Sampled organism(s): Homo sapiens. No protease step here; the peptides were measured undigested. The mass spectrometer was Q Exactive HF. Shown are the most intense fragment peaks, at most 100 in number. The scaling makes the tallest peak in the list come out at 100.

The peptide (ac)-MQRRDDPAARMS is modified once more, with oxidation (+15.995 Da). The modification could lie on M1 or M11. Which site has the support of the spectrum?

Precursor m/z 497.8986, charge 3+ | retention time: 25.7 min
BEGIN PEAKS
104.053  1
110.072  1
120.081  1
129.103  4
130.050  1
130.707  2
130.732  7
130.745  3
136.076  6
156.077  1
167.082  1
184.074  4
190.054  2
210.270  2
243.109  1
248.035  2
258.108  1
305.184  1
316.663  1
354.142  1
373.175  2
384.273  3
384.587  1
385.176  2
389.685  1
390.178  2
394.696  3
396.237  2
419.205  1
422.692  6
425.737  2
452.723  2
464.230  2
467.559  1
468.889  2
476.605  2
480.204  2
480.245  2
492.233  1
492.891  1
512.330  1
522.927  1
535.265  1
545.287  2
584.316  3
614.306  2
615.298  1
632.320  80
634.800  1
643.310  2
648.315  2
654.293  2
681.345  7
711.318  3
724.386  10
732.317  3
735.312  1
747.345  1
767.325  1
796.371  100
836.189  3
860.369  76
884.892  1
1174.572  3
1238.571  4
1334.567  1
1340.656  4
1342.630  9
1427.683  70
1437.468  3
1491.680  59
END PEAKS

Agreement with b1+ at 190.054, y6+ at 632.320 and y10+ at 1174.572 is found for M1 but not for M11. The site turns out to be M1: (ac)-M(ox)QRRDDPAARMS.

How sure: confident
Fragment ions: 104.053: immonium M, 190.054: b1+, 316.663: y6++, 373.175: b5++, 396.237: int(PAAR), 464.230: y4+, 535.265: y5+, 614.306: y6-H2O+, 615.298: y6-NH3+, 632.320: y6+, 643.310: y11-NH3++, 681.345: b5-CH4SO+, 747.345: y7+, 796.371: b6-CH4SO+, 860.369: b6+, 1174.572: y10+, 1238.571: b10-NH3+, 1491.680: p+